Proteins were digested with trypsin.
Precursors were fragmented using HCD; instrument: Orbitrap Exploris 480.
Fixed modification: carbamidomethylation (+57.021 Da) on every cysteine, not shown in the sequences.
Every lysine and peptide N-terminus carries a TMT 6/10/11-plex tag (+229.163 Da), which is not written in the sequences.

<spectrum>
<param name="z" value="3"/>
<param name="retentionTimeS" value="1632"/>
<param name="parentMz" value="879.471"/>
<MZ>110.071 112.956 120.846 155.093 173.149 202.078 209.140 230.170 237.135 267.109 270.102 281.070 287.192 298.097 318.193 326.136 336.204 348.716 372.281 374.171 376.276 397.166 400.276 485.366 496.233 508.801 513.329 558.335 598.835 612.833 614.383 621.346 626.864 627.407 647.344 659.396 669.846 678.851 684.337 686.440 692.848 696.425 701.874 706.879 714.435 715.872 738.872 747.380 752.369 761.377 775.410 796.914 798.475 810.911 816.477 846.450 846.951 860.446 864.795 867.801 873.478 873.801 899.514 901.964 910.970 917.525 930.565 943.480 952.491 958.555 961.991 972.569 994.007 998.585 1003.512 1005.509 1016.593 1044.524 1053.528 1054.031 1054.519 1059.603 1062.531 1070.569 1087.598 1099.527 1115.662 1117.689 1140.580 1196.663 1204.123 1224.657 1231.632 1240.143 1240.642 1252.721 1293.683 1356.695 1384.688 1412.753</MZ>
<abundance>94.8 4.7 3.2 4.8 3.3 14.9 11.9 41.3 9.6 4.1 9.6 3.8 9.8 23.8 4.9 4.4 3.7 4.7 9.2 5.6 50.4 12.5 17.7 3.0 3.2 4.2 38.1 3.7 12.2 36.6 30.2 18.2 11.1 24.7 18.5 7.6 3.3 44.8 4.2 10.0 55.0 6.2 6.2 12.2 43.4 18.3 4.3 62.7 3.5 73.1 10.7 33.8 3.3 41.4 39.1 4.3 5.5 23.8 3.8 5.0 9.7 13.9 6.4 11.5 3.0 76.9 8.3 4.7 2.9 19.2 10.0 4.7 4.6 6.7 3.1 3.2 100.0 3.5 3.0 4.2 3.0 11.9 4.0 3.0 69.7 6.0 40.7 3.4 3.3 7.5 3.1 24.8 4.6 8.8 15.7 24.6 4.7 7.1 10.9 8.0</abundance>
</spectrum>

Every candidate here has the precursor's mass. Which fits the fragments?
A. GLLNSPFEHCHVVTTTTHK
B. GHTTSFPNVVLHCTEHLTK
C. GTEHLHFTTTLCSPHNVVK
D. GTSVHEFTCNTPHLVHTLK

A, peptide GLLNSPFEHCHVVTTTTHK.

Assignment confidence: very strong, 99%
Marked peaks: y7 (1016.59) | Imm-H (110.07) | y6 (917.53) | b11²⁺ (761.38) | b8 (1087.60) | b10²⁺ (692.85) | y1 (376.28) | b5 (714.44) | b12²⁺ (810.91) | tag ion (230.17) | y8 (1115.66) | y5 (816.48) | b9²⁺ (612.83) | y3 (614.38) | b9 (1224.66) | b4 (627.41) | y9 (1252.72) | b13²⁺ (860.45) | internal HC (298.10) | b7 (958.56) | b2 (400.28) | precursor-NH3³⁺ (873.80) | internal CHV (397.17) | y10²⁺ (706.88) | a8 (1059.60) | internal HV-CO (209.14) | b14-H2O²⁺ (901.96) | y9²⁺ (626.86) | b10 (1384.69) | y11²⁺ (775.41) | y14²⁺ (961.99) | a5 (686.44) | b1 (287.19) | internal HV (237.14) | internal HC-CO (270.10) | a2 (372.28) | a7 (930.57) | y10 (1412.75) | a9 (1196.66) | a10 (1356.70) | y7-H2O (998.59) | y6-H2O (899.51) | b5-H2O (696.43) | internal PFE (374.17) | b17-NH3²⁺ (1054.03) | b10-NH3²⁺ (684.34) | y7²⁺ (508.80) | internal EH (267.11) | internal HVV (336.20) | y8²⁺ (558.34) | b11-H2O²⁺ (752.37) | y5-H2O (798.48) | y15²⁺ (1005.51) | internal CHVV (496.23) | b16-NH3²⁺ (1003.51) | a3 (485.37) | b8-NH3 (1070.57) | b14²⁺ (910.97) | b17-H2O²⁺ (1053.53) | b15-H2O²⁺ (952.49)